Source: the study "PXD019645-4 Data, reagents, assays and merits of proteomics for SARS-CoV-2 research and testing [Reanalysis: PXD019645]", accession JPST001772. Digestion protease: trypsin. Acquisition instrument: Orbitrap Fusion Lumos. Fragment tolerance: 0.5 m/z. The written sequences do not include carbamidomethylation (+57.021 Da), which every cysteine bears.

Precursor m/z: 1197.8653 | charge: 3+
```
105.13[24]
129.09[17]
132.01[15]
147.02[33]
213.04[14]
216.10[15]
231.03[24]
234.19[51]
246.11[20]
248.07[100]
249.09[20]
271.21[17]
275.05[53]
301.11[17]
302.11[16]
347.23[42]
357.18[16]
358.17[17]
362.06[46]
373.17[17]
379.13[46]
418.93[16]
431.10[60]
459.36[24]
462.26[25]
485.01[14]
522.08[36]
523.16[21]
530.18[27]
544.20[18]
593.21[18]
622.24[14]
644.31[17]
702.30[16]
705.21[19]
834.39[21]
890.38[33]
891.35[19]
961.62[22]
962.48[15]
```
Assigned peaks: 129.09 is y1-H2O+ | 147.02 is y1+ | 216.10 is y2-H2O+ | 234.19 is y2+ | 248.07 is b2+ | 347.23 is y3+ | 362.06 is b3+ | 462.26 is y4+ | 522.08 is b4+ | 593.21 is a5+ | 702.30 is y6-NH3+ | 705.21 is b6-NH3+ | 890.38 is y8+ | 891.35 is y8+ isotope
Putative IDs:
1) SCNCVTELDGQVENLHLDLCCLAGNQEDLSK [highly likely, 90%]
Formula: C144H235N43O56S4 | Explained intensity: 44% | Bonds covered: 8 of 30 | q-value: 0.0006 | Neutral mass: 3590.574 Da